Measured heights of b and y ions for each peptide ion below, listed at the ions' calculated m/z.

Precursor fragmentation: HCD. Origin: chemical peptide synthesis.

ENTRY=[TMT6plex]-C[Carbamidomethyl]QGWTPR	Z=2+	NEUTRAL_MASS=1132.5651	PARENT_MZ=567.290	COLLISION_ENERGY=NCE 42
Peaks
575.281 (100) [b3]; 272.172 (64) [y2]; 175.119 (58) [y1]; 390.201 (54) [b1]; 761.360 (49) [b4]; 518.259 (33) [b2]
862.408 (25) [b5]; 616.320 (17) [y5]; 744.379 (17) [y6]; 373.219 (9) [y3]; 559.299 (7) [y4]

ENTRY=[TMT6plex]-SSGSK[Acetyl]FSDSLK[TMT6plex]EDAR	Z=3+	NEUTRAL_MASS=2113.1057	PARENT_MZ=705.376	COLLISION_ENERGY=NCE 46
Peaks
246.156 (100) [y2]; 175.119 (33) [y1]; 317.202 (11) [b1]; 718.393 (11) [b5]; 548.288 (10) [b4]; 461.256 (8) [b3]
361.183 (7) [y3]; 404.234 (6) [b2]; 1067.521 (5) [b8]; 524.303 (3) [y7^2+]; 490.226 (2) [y4]; 865.462 (2) [b6]
1047.600 (2) [y7]; 847.484 (1) [y5]; 1154.553 (1) [b9]; 1249.659 (1) [y9]

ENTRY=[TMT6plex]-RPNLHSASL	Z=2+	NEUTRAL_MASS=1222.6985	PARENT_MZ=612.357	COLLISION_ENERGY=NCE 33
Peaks
503.293 (100) [b7^2+]; 467.775 (84) [b6^2+]; 546.809 (73) [b8^2+]; 424.259 (72) [b5^2+]; 386.271 (20) [b1]; 219.134 (15) [y2]
597.367 (13) [b3]; 110.071 (12) [immonium H]; 514.262 (12) [y5]; 847.510 (12) [b5]; 710.451 (11) [b4]; 838.442 (8) [y8]
355.729 (4) [b4^2+]; 132.102 (2) [y1]; 377.203 (2) [y4]; 627.346 (2) [y6]; 934.542 (2) [b6]; 483.324 (1) [b2]

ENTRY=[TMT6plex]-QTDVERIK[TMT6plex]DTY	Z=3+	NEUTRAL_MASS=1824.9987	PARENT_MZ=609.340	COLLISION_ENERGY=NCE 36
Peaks
574.303 (100) [b3]; 626.859 (66) [y8^2+]; 673.372 (26) [b4]; 755.414 (23) [y4]; 802.414 (16) [b5]; 512.803 (15) [y6^2+]
358.229 (14) [b1]; 734.896 (14) [y10^2+]; 868.498 (14) [y5]; 479.761 (11) [b6^2+]; 459.276 (7) [b2]; 684.372 (5) [y9^2+]
182.081 (4) [y1]; 577.324 (3) [y7^2+]; 1468.785 (3) [y10]; 283.129 (1) [y2]; 1071.600 (1) [b7]

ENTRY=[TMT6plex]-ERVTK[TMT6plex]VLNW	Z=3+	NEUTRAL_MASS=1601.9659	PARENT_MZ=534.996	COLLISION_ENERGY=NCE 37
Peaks
622.887 (100) [y8^2+]; 586.382 (83) [b6^2+]; 699.945 (83) [b8^2+]; 642.924 (67) [b7^2+]; 715.430 (67) [b4]; 205.097 (50) [y1]
258.161 (33) [b2^2+]; 319.140 (33) [y2]; 536.848 (33) [b5^2+]; 1088.667 (17) [y7]

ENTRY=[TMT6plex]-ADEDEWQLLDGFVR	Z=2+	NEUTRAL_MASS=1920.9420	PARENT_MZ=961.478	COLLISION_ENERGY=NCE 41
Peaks
478.277 (100) [y4]; 789.346 (39) [b5]; 660.304 (34) [b4]; 175.119 (28) [y1]; 416.234 (25) [b2]; 1103.484 (17) [b7]
975.426 (13) [b6]; 545.277 (8) [b3]; 1133.610 (8) [y9]; 1262.653 (8) [y10]; 301.207 (7) [b1]; 593.304 (5) [y5]
274.187 (4) [y2]; 706.388 (4) [y6]; 819.472 (4) [y7]; 1216.568 (4) [b8]; 1444.679 (4) [b10]; 1506.722 (4) [y12]
1621.749 (3) [y13]; 421.256 (2) [y3]; 1377.680 (2) [y11]